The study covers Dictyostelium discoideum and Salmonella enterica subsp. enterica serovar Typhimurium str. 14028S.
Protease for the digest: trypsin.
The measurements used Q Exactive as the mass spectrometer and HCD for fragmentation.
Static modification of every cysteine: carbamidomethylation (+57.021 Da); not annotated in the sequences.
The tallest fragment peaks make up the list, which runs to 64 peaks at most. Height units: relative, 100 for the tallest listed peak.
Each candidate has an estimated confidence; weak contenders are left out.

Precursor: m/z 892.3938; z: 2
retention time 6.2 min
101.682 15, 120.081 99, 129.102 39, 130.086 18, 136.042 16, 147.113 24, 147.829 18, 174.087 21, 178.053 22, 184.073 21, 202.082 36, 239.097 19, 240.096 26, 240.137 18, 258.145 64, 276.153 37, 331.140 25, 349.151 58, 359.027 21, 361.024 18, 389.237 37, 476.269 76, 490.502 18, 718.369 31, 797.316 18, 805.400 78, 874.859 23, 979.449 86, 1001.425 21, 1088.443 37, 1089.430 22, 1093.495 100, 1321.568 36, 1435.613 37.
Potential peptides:
* NSFNNNNSSSNQSLEK [99%]
PTMs: none | Molecular formula: C70H110N24O31 | Monoisotopic mass: 1782.7769 Da | Error: -2.1 ppm | Intensity explained: 75% | Bonds covered: 11 of 15 | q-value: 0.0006 | From protein: DUF590 family protein (DDB_G0293626, Q54BH1) | Organism: Dictyostelium discoideum | Residues the ladder does not order: N1-S2, N11-Q12
Fragment matches: {"1093.495": "y10", "120.081": "immonium F", "979.449": "y9", "805.400": "y7", "476.269": "y4", "258.145": "y2-H2O", "349.151": "b3", "129.102": "y1-H2O", "276.153": "y2", "1435.613": "y13", "389.237": "y3", "1321.568": "y12", "202.082": "b2", "718.369": "y6", "331.140": "b3-H2O", "147.113": "y1", "174.087": "a2", "184.073": "b2-H2O", "130.086": "y1-NH3"}